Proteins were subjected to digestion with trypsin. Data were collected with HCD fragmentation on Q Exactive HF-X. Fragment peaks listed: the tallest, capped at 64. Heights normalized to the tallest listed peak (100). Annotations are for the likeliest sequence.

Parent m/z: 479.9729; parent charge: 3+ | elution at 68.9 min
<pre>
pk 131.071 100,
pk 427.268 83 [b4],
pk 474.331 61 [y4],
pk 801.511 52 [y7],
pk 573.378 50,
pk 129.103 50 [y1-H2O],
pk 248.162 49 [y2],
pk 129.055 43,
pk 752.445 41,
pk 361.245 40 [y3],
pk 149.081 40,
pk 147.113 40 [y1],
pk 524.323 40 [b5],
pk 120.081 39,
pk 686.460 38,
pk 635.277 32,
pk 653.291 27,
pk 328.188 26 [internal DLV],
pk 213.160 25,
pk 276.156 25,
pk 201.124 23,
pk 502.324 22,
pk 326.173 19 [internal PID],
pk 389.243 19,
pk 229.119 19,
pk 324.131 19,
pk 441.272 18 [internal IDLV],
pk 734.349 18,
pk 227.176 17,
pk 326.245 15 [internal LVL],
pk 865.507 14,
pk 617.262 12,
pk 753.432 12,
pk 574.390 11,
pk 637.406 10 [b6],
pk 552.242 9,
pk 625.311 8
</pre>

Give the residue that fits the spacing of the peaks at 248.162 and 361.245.
gap=113.083; residue=leucine or isoleucine (L/I); residue mass=113.084

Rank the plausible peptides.
1) KINAPIDLVLLTK 99%